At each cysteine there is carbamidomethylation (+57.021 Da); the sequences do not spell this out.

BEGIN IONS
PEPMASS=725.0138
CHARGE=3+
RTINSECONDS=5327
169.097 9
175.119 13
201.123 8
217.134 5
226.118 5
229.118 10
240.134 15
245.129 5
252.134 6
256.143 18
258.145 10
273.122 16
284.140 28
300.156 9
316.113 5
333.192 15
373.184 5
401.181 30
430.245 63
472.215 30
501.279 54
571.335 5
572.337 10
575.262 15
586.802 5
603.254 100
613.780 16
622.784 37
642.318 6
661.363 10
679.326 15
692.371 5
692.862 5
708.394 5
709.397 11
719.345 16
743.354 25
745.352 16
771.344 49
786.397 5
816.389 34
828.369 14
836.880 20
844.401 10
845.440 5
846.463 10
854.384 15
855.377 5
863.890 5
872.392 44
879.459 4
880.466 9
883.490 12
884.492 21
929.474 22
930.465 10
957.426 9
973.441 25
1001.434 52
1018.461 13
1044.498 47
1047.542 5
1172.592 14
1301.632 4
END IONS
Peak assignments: y2 = 333.192, y3 = 430.245, y4 = 501.279, y6 = 745.352, y6(2+) = 373.184, y7 = 816.389, y8 = 929.474, y9 = 1044.498, y10 = 1172.592, y10(2+) = 586.802, y11 = 1301.632, b4 = 472.215, b5 = 603.254, b7 = 771.344, b8 = 872.392, b9 = 1001.434, b11(2+) = 622.784, b12(2+) = 679.326, b15(2+) = 836.880, y11-18(2+) = 642.318, b8-18 = 854.384, b11-18(2+) = 613.780, b15-17(2+) = 828.369, b16-17(2+) = 863.890, a5 = 575.262, a7 = 743.354, a8 = 844.401, a9 = 973.441, parent-17(3+) = 719.345, internal PA = 169.097, internal DL-28 = 201.123, internal DL = 229.118, internal EK-18 = 240.134, internal PW-28 = 256.143, internal EK = 258.145, internal PW = 284.140, internal DLA = 300.156, internal DAE = 316.113
Match: RDAEMPATEKDLAEDAPWK - confident, 99%
Chemical formula: C93H145N25O33S | Calculated mass: 2172.0157 Da | Error: +1.8 ppm | Bond coverage: 12 of 18 | Source protein: Filamin-A (FLNA, P21333) | Species: Homo sapiens | Neutral mass: 2172.020 Da

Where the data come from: The sample was obtained from Homo sapiens. Conditions of this sample: material: saphenous vein tissue; clinical group: varicose vein; extract: 0.5 M NaCl extract. Acquired with HCD fragmentation.